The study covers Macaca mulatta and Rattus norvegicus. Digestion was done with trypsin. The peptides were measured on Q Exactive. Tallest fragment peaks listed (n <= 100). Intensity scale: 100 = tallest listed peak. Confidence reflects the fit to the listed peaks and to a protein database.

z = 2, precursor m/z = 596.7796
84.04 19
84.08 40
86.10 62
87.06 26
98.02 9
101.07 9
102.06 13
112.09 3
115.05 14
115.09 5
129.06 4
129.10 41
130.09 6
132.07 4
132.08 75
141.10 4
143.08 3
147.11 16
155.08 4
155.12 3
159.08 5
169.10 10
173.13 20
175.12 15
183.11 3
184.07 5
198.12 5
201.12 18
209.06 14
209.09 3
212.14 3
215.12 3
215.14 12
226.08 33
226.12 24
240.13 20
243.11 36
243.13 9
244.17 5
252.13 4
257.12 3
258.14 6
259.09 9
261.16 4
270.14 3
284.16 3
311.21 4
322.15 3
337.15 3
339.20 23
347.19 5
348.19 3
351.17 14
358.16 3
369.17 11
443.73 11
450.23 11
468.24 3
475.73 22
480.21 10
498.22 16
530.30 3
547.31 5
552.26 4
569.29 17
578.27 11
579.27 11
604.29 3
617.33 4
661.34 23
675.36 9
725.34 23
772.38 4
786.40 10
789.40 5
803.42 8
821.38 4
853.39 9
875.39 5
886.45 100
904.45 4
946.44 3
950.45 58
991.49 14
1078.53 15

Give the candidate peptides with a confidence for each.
{"NQPQFQQM[+15.9949]R": 0.99}

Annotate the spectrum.
y1 (175.12), y2 (322.15), y4 (578.27), y5 (725.34), y6 (853.39), y7 (950.45), y7^2 (475.73), y8 (1078.53), b2 (243.11), y5-CH4SO (661.34), y6-CH4SO (789.40), y7-CH4SO (886.45), y7-CH4SO^2 (443.73), b2-NH3 (226.08), a1 (87.06), a2 (215.12), immonium Q-NH3 (84.04), immonium Q (101.07), immonium R-NH3 (112.09)

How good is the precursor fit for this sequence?
The m/z calculates to 596.7800, so the error is -0.7 ppm.

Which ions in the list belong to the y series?
y1, y2, y4, y5, y6, y7 and y8.

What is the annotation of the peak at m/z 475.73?
mz=475.73; ion=y7^2; description=the last 7 residues (PQFQQMR), charge 2+

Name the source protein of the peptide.
UV excision repair protein RAD23 homolog B (Rad23b, Q4KMA2, Rattus norvegicus), residues 281 to 289 (shared; other genes: 2).